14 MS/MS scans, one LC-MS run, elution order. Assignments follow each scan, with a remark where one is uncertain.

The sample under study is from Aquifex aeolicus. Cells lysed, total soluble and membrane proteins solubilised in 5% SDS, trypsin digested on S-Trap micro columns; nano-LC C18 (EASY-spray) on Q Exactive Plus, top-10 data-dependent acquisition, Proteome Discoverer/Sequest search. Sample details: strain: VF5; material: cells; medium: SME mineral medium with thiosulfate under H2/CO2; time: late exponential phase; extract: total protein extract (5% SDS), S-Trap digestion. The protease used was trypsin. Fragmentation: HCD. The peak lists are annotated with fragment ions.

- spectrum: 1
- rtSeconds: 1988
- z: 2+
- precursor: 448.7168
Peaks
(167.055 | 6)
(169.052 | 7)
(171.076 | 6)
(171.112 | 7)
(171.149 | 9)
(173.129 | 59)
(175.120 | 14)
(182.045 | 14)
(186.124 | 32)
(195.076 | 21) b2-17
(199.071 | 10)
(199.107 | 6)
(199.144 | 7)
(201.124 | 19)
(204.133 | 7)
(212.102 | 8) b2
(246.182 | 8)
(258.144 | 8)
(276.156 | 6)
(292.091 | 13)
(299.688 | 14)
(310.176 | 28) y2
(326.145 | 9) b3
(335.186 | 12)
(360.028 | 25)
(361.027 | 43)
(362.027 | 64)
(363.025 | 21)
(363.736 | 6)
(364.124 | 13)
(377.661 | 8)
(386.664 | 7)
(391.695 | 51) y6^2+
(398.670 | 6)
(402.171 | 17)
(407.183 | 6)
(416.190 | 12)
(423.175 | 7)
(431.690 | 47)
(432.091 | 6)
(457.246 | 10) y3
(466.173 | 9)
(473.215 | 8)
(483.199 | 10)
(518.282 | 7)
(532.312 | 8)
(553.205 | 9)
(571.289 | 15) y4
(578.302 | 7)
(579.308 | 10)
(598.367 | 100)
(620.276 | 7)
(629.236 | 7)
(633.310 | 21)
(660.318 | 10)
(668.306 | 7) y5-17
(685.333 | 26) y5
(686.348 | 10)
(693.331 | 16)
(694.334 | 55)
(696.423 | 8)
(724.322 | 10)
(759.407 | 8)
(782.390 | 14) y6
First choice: NPNNFYK (confidence 98%)
Modifications: none | Calculated monoisotopic mass: 895.4188 Da | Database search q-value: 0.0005

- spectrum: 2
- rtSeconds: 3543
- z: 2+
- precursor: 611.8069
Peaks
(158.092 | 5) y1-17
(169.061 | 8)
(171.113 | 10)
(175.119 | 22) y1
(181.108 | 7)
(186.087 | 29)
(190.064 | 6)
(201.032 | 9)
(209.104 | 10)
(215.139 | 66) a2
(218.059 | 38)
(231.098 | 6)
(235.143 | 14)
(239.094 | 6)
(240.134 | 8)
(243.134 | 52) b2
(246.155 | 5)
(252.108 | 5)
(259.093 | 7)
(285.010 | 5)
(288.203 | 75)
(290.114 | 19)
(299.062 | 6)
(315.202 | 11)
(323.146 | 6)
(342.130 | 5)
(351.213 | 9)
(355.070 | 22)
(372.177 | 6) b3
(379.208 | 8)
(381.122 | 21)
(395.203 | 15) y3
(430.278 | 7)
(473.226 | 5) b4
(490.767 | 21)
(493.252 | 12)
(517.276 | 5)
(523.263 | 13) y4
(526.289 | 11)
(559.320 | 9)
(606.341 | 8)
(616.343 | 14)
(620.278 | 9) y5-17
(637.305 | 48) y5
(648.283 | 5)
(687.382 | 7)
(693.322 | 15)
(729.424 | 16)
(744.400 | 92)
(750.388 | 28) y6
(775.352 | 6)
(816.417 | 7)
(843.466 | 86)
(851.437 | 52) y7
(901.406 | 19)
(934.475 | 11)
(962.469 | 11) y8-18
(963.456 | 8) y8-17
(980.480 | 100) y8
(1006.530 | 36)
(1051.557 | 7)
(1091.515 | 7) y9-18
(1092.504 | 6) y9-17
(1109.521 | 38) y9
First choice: IEETLNQGYR (confidence 99%)
Modifications: none | Calculated monoisotopic mass: 1221.5990 Da | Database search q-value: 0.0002

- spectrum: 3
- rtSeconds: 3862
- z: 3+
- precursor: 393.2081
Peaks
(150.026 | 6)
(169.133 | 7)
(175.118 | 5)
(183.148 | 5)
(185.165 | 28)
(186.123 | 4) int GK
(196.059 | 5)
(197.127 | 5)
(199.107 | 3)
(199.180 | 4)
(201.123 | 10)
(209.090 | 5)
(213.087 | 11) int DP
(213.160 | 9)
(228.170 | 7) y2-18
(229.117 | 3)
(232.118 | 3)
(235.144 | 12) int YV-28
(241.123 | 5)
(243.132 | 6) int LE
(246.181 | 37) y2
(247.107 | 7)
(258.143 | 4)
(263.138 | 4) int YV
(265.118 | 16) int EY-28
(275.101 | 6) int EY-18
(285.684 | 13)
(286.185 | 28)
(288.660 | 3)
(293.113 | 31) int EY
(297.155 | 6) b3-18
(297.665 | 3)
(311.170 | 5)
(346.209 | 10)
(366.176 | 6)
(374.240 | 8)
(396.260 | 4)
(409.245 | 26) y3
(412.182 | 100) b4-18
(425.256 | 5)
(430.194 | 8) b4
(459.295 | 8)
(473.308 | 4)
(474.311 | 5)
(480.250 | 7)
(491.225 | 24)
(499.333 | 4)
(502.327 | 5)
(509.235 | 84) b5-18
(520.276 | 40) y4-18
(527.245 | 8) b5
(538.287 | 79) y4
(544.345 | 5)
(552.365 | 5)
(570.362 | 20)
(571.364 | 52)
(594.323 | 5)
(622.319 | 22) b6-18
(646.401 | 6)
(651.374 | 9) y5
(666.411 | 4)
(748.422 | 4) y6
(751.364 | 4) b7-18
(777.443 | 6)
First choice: EGKDPLEYVK (confidence 99%)
Modifications: none | Calculated monoisotopic mass: 1176.6027 Da | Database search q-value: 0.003

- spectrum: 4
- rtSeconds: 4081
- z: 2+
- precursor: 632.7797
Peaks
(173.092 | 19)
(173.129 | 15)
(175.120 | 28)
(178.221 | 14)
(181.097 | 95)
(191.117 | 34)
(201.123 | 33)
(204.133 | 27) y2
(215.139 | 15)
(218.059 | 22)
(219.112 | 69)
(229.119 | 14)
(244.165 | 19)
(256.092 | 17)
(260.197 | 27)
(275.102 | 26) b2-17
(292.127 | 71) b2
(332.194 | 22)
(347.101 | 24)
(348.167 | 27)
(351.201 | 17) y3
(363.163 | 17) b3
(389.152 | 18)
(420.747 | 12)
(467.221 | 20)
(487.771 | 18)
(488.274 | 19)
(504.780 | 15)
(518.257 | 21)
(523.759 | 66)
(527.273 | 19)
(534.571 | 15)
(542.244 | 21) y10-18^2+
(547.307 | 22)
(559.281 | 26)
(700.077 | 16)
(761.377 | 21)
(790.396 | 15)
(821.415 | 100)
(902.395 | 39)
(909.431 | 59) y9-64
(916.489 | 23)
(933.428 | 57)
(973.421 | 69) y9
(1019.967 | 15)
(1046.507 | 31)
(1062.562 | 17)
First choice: YQASTSEM(+15.99)FGK (confidence 65%)

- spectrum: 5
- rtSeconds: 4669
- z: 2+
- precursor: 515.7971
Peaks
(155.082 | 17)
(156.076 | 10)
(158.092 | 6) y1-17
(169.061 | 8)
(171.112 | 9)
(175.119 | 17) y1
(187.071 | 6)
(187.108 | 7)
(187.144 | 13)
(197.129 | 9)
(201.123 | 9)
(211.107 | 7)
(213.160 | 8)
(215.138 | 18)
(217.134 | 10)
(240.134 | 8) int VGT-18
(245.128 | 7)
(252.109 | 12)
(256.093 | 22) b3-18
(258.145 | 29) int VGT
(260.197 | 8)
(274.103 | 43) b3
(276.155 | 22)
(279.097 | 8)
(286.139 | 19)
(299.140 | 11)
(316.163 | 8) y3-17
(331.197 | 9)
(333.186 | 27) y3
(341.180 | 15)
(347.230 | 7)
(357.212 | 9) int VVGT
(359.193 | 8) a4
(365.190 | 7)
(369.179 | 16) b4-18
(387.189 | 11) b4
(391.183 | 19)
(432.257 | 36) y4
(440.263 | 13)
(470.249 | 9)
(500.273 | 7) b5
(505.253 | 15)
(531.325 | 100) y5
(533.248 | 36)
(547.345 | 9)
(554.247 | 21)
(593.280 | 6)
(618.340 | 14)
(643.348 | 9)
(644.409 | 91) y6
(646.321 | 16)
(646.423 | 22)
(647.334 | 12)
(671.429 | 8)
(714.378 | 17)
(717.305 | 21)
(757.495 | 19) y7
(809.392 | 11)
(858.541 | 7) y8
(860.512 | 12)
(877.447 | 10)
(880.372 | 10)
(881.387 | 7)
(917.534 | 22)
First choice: GDTLIVVGTR (confidence 99%)
Modifications: none | Calculated monoisotopic mass: 1029.5819 Da | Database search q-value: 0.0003

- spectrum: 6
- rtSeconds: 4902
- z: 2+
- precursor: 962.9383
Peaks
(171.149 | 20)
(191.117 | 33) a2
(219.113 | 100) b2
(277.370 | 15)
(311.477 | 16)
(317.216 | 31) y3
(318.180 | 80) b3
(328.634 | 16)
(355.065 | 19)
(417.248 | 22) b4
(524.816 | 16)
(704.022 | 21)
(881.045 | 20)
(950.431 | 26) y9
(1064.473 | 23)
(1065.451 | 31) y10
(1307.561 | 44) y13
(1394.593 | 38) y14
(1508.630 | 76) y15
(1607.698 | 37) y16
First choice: AFVVNSGNAN(+0.98)C(+57.02)GTGEEGIK (confidence 65%); else AFVVNSGN(+0.98)ANC(+57.02)GTGEEGIK (confidence 25%)
These differ only in where the modification sits.

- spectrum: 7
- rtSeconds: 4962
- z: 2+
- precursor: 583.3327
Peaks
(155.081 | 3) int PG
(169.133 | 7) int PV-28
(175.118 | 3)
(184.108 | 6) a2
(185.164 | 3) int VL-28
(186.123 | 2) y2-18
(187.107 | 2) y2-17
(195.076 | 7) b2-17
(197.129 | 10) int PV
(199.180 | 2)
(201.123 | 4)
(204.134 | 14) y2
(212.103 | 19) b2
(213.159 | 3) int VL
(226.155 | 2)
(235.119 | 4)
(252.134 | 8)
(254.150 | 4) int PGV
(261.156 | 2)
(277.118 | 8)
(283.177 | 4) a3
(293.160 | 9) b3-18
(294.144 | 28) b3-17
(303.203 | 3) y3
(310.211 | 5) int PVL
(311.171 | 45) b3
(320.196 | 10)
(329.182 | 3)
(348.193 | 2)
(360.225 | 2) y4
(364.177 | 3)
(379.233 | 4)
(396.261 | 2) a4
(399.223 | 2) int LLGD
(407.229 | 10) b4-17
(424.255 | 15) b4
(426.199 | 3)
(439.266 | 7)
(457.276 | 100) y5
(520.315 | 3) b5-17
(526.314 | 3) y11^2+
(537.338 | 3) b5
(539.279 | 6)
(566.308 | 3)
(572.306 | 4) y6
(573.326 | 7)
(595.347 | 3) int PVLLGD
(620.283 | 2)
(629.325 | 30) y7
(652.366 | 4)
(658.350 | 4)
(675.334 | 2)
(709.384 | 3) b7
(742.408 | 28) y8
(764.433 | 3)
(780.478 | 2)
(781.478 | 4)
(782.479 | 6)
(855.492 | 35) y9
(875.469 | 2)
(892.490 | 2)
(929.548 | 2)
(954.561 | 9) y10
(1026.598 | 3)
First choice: NPVLLGDPGVGK (confidence 99%)
Modifications: none | Calculated monoisotopic mass: 1164.6503 Da | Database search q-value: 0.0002

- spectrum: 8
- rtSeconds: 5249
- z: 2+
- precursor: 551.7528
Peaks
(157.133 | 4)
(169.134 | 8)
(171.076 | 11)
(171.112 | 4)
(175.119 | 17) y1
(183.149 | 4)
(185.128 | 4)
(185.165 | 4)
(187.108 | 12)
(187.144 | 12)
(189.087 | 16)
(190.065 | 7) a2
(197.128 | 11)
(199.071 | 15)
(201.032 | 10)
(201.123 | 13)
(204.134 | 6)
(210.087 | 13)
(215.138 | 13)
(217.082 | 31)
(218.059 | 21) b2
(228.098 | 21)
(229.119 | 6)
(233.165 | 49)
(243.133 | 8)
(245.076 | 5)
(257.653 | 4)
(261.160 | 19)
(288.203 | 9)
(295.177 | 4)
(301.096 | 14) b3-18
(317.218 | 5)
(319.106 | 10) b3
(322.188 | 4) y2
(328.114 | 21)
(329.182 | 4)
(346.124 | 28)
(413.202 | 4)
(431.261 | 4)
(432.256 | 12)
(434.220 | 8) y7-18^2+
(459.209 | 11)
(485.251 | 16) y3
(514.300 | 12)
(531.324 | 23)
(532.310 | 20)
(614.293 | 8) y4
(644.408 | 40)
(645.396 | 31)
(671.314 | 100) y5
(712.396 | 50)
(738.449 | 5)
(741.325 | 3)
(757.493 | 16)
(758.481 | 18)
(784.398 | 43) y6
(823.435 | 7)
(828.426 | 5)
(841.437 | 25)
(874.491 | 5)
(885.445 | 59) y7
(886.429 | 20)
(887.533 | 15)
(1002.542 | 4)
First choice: GC(+57.02)TIGEYFR (confidence 99%)
Modifications: carbamidomethylation on C2 | Calculated monoisotopic mass: 1101.4913 Da | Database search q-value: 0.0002

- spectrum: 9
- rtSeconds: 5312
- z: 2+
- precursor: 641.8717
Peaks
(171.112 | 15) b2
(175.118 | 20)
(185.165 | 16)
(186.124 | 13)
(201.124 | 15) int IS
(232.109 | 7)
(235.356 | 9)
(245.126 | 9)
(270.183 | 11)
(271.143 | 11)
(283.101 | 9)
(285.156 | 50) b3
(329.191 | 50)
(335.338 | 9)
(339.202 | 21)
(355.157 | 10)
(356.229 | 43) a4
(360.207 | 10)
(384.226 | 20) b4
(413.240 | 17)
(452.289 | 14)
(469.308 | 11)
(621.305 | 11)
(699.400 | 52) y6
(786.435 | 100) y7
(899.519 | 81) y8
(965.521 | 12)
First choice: LGNVISPQEVVK (confidence 90%)
Modifications: none | Calculated monoisotopic mass: 1281.7293 Da | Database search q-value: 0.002

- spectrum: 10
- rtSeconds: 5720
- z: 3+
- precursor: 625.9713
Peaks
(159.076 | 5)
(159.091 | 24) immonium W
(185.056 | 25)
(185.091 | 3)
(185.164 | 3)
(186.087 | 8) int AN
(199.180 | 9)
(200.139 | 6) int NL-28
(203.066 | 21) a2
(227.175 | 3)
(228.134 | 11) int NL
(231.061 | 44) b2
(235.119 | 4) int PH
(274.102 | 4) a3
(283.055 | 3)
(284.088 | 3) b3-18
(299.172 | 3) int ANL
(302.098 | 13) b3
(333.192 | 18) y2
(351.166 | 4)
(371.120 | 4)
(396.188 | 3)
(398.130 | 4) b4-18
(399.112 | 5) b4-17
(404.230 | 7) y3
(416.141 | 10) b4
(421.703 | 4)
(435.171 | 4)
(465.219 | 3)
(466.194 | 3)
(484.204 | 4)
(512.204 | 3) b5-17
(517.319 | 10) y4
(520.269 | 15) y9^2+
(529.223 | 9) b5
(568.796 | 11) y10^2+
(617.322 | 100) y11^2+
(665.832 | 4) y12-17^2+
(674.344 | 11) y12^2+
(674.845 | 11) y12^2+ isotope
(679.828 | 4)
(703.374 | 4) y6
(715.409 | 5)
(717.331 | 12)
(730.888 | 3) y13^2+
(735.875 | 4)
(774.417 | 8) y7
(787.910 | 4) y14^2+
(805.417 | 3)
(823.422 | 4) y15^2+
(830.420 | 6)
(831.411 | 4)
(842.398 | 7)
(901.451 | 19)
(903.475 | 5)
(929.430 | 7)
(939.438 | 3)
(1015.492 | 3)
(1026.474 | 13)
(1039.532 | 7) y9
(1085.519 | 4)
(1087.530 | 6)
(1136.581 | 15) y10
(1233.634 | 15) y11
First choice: DDANLNPPHQAADIAWK (confidence 99%)
Modifications: none | Calculated monoisotopic mass: 1874.8911 Da | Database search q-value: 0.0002

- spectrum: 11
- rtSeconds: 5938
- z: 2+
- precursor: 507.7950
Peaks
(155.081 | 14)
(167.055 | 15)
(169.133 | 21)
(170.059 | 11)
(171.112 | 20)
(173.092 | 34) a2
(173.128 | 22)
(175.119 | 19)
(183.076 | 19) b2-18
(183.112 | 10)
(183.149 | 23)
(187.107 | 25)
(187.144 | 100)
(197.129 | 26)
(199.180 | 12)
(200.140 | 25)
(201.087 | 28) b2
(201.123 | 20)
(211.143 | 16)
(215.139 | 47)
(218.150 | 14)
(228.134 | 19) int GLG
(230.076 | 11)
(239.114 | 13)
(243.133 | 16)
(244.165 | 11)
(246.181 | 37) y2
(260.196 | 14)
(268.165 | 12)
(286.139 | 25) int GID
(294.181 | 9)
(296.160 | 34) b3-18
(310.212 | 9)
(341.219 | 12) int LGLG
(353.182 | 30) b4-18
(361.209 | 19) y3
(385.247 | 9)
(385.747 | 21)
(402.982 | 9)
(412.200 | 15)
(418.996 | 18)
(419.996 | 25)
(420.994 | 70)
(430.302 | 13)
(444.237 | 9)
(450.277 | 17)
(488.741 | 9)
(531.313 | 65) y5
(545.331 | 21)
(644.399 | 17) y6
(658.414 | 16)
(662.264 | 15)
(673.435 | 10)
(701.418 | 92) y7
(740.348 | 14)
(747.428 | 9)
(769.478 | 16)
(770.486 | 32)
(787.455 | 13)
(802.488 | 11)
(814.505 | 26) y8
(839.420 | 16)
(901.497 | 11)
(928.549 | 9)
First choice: EALGLGIDVK (confidence 99%)
Modifications: none | Calculated monoisotopic mass: 1013.5757 Da | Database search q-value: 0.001

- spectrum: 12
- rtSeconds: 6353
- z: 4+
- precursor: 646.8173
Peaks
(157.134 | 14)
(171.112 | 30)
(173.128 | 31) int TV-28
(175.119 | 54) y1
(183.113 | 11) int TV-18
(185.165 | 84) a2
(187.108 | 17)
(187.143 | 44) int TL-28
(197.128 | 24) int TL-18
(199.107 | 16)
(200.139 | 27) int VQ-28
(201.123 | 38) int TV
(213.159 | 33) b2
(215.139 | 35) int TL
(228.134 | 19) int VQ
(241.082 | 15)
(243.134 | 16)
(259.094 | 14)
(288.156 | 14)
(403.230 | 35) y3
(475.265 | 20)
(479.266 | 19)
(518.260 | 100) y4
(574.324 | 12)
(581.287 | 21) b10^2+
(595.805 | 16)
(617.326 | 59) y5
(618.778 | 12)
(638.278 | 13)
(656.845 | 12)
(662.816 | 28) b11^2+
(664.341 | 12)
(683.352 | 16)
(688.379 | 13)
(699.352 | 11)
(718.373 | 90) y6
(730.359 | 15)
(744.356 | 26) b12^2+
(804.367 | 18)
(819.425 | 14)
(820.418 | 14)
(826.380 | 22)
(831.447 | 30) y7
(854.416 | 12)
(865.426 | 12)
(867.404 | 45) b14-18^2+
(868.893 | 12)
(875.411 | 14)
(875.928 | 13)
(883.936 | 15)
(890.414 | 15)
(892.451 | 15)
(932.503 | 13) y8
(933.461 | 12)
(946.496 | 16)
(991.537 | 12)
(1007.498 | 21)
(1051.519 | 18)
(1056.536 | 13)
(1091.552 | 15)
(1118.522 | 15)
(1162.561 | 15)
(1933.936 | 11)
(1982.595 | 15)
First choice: IVQTEQHTSHYYYTLTVDLDR isolated at M+2 (confidence 98%)
Modifications: none | Calculated monoisotopic mass: 2581.2449 Da | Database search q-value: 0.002

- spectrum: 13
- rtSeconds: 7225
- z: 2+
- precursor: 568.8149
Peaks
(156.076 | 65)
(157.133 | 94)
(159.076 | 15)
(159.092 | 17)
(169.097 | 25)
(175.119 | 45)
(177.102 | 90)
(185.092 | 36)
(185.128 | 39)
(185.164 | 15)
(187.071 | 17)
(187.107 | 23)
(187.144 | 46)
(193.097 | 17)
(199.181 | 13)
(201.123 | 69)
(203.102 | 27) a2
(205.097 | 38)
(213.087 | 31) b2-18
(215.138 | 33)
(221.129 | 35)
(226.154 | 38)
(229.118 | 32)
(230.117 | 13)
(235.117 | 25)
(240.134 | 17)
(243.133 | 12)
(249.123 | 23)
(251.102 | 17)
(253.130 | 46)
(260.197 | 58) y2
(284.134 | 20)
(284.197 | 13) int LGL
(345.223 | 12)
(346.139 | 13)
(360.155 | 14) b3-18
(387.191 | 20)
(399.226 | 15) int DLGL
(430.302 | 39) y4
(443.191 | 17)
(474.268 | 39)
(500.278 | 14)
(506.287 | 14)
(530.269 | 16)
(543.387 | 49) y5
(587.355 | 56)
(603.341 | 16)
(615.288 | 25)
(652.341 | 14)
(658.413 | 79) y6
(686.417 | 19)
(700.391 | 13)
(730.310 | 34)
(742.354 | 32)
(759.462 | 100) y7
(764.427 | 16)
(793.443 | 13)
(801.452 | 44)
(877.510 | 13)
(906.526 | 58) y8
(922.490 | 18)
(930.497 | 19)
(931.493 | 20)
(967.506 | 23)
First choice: ETFTDLGLIK (confidence 99%)
Modifications: none | Calculated monoisotopic mass: 1135.6125 Da | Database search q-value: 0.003

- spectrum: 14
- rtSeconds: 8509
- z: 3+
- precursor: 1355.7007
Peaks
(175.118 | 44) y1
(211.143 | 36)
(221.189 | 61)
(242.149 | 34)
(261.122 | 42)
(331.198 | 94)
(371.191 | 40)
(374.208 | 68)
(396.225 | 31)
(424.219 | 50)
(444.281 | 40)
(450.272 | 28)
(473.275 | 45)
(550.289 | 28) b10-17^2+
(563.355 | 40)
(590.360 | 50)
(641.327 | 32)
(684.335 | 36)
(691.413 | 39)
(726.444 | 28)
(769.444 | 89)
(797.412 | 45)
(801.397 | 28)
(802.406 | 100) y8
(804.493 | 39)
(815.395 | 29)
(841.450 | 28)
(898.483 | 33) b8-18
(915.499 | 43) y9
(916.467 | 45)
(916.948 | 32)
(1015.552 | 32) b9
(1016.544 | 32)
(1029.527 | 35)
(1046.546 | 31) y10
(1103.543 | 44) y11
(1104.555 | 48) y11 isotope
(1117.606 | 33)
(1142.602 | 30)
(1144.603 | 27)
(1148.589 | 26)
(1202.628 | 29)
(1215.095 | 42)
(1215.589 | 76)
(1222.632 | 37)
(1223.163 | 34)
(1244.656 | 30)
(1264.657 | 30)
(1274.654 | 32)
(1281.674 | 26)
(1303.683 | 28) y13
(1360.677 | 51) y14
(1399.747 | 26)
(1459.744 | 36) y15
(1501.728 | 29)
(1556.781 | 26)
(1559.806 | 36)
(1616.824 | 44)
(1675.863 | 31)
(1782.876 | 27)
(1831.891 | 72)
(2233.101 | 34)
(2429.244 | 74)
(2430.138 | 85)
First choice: RPTSFDVIVTGNIFGDILSDEAGVVVGSLGMLPSASIGDR isolated at M+3 (confidence 50%); else RPTSFDVIVTGN(+0.98)IFGDILSDEAGVVVGSLGMLPSASIGDR isolated at M+2 (confidence 5%); else LQELYANPGPVVIGAIPGVSC(+57.02)FGPAYEFALMLHYELK isolated at M+1 (confidence 5%)